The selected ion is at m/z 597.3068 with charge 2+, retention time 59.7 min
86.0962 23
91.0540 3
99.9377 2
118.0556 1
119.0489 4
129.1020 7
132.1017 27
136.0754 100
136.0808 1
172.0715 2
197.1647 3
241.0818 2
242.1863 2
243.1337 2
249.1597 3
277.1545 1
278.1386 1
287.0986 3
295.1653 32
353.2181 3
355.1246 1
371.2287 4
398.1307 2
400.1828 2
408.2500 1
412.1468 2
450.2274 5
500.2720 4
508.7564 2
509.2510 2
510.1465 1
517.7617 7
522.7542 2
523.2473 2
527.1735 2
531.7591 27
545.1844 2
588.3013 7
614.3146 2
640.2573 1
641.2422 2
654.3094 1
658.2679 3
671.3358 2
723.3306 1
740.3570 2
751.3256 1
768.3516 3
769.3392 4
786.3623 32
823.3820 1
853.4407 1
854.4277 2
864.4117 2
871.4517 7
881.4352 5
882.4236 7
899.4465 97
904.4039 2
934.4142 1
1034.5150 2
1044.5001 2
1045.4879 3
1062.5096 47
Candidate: KLEENGDLYL (confidence 99%)
Modifications: none
Molecular formula: C53H84N12O19
Calculated monoisotopic mass: 1192.5976 Da
Precursor mass error: +1.2 ppm
Matched intensity: 88%
Bond coverage: 8 of 9
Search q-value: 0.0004
Organism: Homo sapiens
Neutral mass: 1192.599 Da
Order taken from the database: K1-L2
What each peak is:
* 136.0754 = imm. Y
* 899.4465 = b8+
* 1062.5096 = b9+
* 786.3623 = b7+
* 295.1653 = y2+
* 132.1017 = y1+
* 531.7591 = b9++
* 86.0962 = imm. L/I
* 588.3013 = precursor-H2O++
* 882.4236 = b8-NH3+
* 871.4517 = a8+
* 881.4352 = b8-H2O+
* 450.2274 = b8++
* 371.2287 = b3+
* 500.2720 = b4+
* 769.3392 = b7-NH3+
* 768.3516 = b7-H2O+
* 287.0986 = NGD internal
* 1045.4879 = b9-NH3+
* 353.2181 = b3-H2O+
* 523.2473 = b9-NH3++
* 242.1863 = b2+
* 1044.5001 = b9-H2O+
* 522.7542 = b9-H2O++
* 671.3358 = b6+
* 1034.5150 = a9+
* 614.3146 = b5+
* 172.0715 = NG internal
* 243.1337 = LE internal
* 400.1828 = NGDL internal
* 277.1545 = y2-H2O+
* 823.3820 = y7+
* 408.2500 = y3+
* 654.3094 = b6-NH3+
* 934.4142 = y8-H2O+

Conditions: Species: Homo sapiens. Recorded for this sample: run type: fraction series; strain: SK-N-MC expressing HLA-A*02:01; material: cells; health: Ewing sarcoma; treatment: interferon gamma; dose: 100 IU/mL; time: 24 h; extract: HLA class I peptides (bb7.2 immunoprecipitation); fraction: 10. Enzyme field: none; sample not digested. Instrument and fragmentation method: Orbitrap Fusion, HCD.